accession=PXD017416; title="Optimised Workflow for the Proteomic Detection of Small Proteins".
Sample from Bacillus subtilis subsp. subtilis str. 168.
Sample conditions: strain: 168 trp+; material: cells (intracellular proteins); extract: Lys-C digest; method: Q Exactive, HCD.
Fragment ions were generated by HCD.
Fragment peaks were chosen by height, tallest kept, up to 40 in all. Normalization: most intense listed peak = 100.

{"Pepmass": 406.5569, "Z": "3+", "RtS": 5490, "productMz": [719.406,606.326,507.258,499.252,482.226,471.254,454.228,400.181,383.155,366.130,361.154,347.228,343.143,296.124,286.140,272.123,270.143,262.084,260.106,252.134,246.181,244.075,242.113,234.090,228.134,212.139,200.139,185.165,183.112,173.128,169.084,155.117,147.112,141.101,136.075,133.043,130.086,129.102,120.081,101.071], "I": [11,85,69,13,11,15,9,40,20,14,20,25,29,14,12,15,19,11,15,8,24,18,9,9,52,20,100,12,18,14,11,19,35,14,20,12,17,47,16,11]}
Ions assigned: 147.112: y1, 246.181: y2, 347.228: y3, 507.258: y4, 606.326: y5, 719.406: y6, 228.134: b2, 400.181: b4, 499.252: b5, 129.102: y1-H2O, 130.086: y1-NH3, 383.155: b4-NH3, 482.226: b5-NH3, 200.139: a2, 471.254: a5, 234.090: int(C[Carbamidomethyl]T-CO), 244.075: int(C[Carbamidomethyl]T-H2O), 260.106: int(VC[Carbamidomethyl]), 262.084: int(C[Carbamidomethyl]T), 272.123: int(GDV), 286.140: int(IGD), 343.143: int(VC[Carbamidomethyl]T-H2O), 361.154: int(VC[Carbamidomethyl]T), 133.043: C(cam) immonium
Rank 1: NIGDVIVC[Carbamidomethyl]TVK - firm
Modifications: carbamidomethylation on C8
Molecular formula: C52H92N14O17S
Theoretical neutral mass: 1216.6486 Da
Share of listed intensity explained: 75%
Bond coverage: 8 of 10
Protein: Large ribosomal subunit protein uL14 (rplN, P12875)
Organism: Bacillus subtilis
Order not shown by the fragments: N1-I2, G3-D4